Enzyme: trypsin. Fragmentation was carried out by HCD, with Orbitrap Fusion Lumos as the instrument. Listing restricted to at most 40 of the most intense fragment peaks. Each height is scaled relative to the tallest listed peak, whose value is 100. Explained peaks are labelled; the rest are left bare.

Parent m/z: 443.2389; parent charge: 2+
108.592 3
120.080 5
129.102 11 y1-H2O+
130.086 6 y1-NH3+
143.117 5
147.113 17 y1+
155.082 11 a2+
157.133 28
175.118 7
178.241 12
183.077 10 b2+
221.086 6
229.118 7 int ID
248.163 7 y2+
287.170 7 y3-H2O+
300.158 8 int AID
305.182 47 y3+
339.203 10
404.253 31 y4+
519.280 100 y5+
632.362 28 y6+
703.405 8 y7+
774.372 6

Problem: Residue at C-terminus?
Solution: Lysine, K.

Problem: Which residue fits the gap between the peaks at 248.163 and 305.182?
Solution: The spacing of 57.019 matches glycine (G), whose residue mass is 57.021.

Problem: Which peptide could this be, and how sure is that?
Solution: [Gln->pyro-Glu]-QAAIDVGTK, firm

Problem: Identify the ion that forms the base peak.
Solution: mz=519.280; ion=y5+; description=the last 5 residues (DVGTK), charge 1+